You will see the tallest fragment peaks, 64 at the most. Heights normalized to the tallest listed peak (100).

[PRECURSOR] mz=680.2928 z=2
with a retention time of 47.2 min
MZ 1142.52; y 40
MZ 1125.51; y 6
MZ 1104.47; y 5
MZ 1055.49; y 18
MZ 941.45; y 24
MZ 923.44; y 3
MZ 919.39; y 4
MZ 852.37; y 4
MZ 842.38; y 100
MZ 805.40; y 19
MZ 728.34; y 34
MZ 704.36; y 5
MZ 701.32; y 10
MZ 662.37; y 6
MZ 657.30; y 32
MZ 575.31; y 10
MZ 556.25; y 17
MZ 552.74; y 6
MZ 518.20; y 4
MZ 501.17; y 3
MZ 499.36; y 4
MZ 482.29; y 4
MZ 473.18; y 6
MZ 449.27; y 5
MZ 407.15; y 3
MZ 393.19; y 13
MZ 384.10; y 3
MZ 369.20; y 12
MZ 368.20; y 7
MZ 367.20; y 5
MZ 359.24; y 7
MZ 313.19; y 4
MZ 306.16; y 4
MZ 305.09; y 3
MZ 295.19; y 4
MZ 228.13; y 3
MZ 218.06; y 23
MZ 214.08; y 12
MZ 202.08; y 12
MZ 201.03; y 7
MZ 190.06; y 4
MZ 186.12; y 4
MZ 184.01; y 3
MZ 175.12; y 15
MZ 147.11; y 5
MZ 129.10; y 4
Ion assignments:
175.12: y1
190.06: a2
202.08: int. SN
218.06: b2
305.09: b3
306.16: y2
393.19: y3
501.17: b5-NH3
518.20: b5
556.25: y4
657.30: y5
728.34: y6
842.38: y7
923.44: y8-H2O
941.45: y8
1055.49: y9
1125.51: y10-NH3
1142.52: y10
What it could be:
  GC(cam)SNVNATYSMR, 0.99
Chemical formula: C53H86N18O20S2
Bonds covered: 10 of 11
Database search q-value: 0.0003
Stretches of unproven order: G1-C2

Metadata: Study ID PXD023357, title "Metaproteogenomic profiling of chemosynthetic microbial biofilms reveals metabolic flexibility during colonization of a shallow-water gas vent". Experimental condition: organism: microbial mat metagenome (Epsilon- and Gammaproteobacteria); material: filamentous microbial biofilm; setting: shallow-water marine gas vent, about 3 m depth; extract: total protein, Laemmli buffer and urea, in-gel trypsin digest; method: label-free nanoLC-MS/MS, C18, Q Exactive HF, data-dependent acquisition. Enzyme: trypsin.